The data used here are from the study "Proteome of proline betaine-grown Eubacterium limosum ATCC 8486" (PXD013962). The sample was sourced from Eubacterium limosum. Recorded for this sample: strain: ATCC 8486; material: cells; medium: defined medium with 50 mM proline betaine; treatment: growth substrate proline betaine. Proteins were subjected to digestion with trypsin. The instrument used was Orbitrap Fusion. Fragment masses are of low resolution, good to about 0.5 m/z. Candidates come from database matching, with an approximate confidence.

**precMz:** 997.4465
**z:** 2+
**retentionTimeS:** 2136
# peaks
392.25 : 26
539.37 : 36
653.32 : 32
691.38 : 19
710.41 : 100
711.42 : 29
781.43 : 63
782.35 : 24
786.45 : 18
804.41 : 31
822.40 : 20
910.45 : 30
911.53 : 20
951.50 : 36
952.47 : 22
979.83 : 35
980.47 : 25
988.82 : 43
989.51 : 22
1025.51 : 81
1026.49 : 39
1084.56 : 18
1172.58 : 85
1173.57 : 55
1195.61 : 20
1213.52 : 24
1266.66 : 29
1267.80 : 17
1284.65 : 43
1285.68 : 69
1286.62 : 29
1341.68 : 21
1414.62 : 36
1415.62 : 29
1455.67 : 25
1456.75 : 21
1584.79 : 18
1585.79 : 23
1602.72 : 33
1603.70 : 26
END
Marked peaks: 392.25: y3 +NMK, 539.37: y4 +F, 653.32: y5 +N, 710.41: y6 +G, 781.43: y7 +A, 910.45: y8 +E, 1025.51: y9 +D, 1172.58: y10 +F, 1285.68: y11 +L, 1414.62: y12 +E, 822.40: b7, 1084.56: b9 +FD, 1213.52: b10 +E, 1284.65: b11 +A, 1341.68: b12 +G, 1455.67: b13 +N, 1602.72: b14 +F, 691.38: b6-18, 804.41: b7-18, 951.50: b8-18, 1195.61: b10-18, 1266.66: b11-18, 1584.79: b14-18, 1585.79: b14-17, 988.82: precursor-18^2, 711.42: y6+i, 782.35: y7+i, 911.53: y8+i, 952.47: b8-18+i, 1026.49: y9+i, 1173.57: y10+i, 1267.80: b11-18+i, 1286.62: y11+i, 1415.62: y12+i, 1456.75: b13+i, 1603.70: b14+i
Hits:
1) ETTTFELFDEAGNFNMK	0.99
PTMs: none | Formula: C88H128N20O31S | Calculated monoisotopic mass: 1992.8775 Da | Cleavages seen: 10 of 16 | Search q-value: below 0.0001